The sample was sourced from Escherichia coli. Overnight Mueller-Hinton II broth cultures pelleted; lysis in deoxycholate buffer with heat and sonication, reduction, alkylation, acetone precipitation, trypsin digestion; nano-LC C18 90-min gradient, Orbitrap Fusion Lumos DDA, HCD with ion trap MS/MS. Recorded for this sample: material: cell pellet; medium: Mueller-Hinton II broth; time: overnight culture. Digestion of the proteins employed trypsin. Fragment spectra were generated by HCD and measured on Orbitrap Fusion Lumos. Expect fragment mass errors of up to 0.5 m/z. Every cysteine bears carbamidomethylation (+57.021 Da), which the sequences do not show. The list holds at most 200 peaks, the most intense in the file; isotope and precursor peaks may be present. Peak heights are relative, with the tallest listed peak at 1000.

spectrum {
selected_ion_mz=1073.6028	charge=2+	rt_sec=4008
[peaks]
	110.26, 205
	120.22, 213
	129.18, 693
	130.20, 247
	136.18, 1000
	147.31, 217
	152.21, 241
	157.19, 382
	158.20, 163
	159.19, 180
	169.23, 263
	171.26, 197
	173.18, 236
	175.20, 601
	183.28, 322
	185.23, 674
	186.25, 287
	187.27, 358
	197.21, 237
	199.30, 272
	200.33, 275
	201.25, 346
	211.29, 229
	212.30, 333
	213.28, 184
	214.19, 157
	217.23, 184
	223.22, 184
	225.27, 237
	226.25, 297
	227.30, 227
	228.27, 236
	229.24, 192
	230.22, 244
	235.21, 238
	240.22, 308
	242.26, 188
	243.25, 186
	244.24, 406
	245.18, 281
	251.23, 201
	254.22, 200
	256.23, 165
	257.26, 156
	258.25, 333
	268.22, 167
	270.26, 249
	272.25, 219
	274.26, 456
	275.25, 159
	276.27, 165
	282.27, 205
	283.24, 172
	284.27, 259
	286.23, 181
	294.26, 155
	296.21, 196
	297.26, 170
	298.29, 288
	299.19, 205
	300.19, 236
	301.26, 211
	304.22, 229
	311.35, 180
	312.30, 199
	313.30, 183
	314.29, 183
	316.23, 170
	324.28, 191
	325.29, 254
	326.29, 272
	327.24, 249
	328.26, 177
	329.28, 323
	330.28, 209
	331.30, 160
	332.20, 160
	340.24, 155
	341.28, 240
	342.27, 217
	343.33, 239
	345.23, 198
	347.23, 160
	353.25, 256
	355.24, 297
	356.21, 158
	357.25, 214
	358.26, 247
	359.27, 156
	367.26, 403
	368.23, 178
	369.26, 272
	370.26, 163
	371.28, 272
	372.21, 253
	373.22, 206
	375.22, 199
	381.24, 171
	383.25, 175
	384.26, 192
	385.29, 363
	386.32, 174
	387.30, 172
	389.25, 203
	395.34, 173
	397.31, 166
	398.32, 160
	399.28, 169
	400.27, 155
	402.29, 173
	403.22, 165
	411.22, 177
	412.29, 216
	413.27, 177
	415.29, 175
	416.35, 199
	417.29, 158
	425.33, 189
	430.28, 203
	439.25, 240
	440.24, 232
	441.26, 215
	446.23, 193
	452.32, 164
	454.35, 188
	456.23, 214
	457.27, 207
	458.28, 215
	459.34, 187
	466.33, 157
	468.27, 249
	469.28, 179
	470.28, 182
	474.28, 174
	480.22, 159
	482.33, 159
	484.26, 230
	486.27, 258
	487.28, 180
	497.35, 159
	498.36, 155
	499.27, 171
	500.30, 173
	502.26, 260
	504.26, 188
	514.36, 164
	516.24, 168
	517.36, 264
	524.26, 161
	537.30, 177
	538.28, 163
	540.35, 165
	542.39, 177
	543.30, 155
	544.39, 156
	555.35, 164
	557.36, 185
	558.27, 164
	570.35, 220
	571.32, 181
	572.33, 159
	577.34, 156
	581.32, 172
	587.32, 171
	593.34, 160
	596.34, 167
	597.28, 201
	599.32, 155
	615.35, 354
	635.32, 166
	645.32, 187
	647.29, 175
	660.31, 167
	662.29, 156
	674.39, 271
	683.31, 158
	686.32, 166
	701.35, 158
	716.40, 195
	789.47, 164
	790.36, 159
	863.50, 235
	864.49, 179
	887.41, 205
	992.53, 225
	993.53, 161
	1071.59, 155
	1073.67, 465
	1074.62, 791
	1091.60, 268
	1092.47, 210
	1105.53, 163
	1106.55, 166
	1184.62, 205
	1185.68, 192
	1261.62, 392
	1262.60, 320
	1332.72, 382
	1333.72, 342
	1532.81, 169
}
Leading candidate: ALLSVSDKAGIVEFAQALSAR
Certainty: secure
Calculated monoisotopic mass: 2145.1794 Da
Intensity explained: 16%
Bond coverage: 15 of 20
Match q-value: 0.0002
Source protein: Bifunctional purine biosynthesis protein PurH (purH, Q8X611)
Protein positions: 10-30
Organism: Escherichia coli
Observed mass: 2145.191 Da
Stretches of unproven order: A1-L2, S6-D7, G10-I11, L18-A20
Labelled peaks:
ion	m/z
b2	185.23
y1	175.20
b4-H2O	367.26
y12	1261.62
y13	1332.72
a2	157.19
b4	385.29
y13 13C	1333.72
y12 13C	1262.60
b3	298.29
y10	1091.60
y5	517.36
a3	270.26
y8	863.50
b5	484.26
y9	992.53
a4	357.25
y10 13C	1092.47
y7	716.40
y4	446.23
y6	645.32
y5-NH3	500.30
y3-NH3	316.23
b7	686.32
y9 13C	993.53
b5-H2O	466.33